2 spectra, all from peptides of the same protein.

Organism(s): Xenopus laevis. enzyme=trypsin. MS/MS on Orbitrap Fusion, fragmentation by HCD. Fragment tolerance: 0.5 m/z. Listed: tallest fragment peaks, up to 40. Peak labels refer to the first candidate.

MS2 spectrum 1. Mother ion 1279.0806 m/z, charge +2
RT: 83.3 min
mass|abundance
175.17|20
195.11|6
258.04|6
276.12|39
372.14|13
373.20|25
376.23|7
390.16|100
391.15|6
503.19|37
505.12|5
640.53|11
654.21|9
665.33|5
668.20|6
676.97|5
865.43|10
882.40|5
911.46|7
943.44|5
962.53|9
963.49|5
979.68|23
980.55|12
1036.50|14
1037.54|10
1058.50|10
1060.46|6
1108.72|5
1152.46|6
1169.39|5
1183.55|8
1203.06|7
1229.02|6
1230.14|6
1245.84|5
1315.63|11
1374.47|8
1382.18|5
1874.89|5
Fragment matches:
ion	m/z
y1 +R	175.17
y2 +T	276.12
y3 +N	390.16
y4 +L	503.19
y5 +C[Trioxidation]	654.21
y7 +VE	882.40
y8 +P	979.68
y9 +G	1036.50
y10 +F	1183.55
b3 +VFE	376.23
b4 +E	505.12
b5 +Y	668.20
b7 +KD	911.46
b8 +F	1058.50
b11 +STQ	1374.47
y2-H2O	258.04
y3-H2O	372.14
y3-NH3	373.20
y7-NH3	865.43
y8-NH3	962.53
a5	640.53
y3 M+1	391.15
y8-NH3 M+1	963.49
y8 M+1	980.55
y9 M+1	1037.54
Interpretation: VFEEYKDFSTQFGPVEC[Trioxidation]LNTR
Match probability: 90%
Not ruled out: -

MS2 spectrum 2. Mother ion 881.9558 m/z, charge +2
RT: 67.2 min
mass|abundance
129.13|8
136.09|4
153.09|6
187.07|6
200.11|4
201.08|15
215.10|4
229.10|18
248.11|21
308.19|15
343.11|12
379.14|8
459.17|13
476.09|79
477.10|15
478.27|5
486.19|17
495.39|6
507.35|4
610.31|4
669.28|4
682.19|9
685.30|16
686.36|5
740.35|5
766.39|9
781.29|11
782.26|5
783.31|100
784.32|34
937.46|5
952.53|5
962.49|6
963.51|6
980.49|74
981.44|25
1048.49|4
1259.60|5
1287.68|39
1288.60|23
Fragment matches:
ion	m/z
y2 +ND	248.11
y3 +M	379.14
y4 +P	476.09
y7 +PPI	783.31
y9 +VV	981.44
b2 +AK	200.11
b7	685.30
b10 +PVV	980.49
b13 +PPI	1287.68
y4-NH3	459.17
y6-NH3	669.28
y7-NH3	766.39
b10-H2O	962.49
a10	952.53
a13	1259.60
y4 M+1	477.10
y7 M+1	784.32
b13 M+1	1288.60
Interpretation: AKPSSVDPVVPPIPMND
Match probability: 98%
Not ruled out: -

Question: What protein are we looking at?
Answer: Pyruvate carboxylase (LOC108715122, A0A1L8GCZ4).

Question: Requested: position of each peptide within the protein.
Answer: AKPSSVDPVVPPIPMND (520-536), VFEEYKDFSTQFGPVECLNTR (1015-1035).

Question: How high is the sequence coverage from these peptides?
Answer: Coverage by residue: 38 of 1177 (3%).